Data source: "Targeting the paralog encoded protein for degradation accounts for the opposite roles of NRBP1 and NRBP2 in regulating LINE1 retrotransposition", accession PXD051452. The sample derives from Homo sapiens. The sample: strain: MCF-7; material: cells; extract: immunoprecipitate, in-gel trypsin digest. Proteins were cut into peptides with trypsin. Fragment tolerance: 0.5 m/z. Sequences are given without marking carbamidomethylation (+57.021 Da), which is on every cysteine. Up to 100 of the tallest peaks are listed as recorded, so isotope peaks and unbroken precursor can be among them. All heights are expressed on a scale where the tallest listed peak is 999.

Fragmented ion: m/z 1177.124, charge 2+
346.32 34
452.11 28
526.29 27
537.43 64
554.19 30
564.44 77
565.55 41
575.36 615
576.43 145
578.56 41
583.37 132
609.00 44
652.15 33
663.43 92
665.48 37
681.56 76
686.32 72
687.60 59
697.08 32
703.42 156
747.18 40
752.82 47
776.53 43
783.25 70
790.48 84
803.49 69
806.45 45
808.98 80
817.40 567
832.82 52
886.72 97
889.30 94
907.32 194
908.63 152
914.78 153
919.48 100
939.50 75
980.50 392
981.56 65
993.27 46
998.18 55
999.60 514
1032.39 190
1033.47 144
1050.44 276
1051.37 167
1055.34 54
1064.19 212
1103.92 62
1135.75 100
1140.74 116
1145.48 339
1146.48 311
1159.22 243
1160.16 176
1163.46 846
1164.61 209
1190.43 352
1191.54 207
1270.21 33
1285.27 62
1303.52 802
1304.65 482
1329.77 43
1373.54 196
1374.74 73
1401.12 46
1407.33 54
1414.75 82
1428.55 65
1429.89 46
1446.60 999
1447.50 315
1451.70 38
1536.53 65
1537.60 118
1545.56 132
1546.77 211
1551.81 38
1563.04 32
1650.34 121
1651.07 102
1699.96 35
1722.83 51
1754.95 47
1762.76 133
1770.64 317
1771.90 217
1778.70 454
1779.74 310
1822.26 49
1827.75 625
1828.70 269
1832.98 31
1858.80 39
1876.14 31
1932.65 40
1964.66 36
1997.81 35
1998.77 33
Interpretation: ILEGLGPQVE[+14.0157]LPLYNQPSDTR
Assignment confidence: 0.90
Mods: methylation on E10; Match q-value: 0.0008; Source protein: Nuclear receptor corepressor 2 (NCOR2, Q9Y618); Residues: 244-264; Neutral mass: 2352.233 Da
Peak annotations: 1446.60 [y12], 1163.46 [b11], 1303.52 [y11], 1827.75 [y16], 575.36 [y5], 817.40 [y7], 999.60 [y18^2+], 1304.65 [y11 isotope], 1778.70 [b16], 980.50 [y8], 1190.43 [y10], 1145.48 [b11-18], 1770.64 [y15], 1447.50 [y12 isotope], 1146.48 [b11-18 isotope], 1779.74 [b16 isotope], 1050.44 [b10], 1828.70 [y16 isotope], 1064.19 [y19^2+], 1164.61 [b11 isotope], 1191.54 [y10 isotope], 1373.54 [b13], 907.32 [b9], 1032.39 [b10-18], 1051.37 [b10 isotope], 703.42 [y6], 914.78 [y16^2+], 576.43 [y5 isotope], 583.37 [b6], 1545.56 [y13], 889.30 [b9-18], 790.48 [b8-18], 686.32 [y6-17], 981.56 [y8 isotope], 1428.55 [y12-18], 1858.80 [b17-17], 1997.81 [y18], 1998.77 [y18 isotope], 526.29 [b5]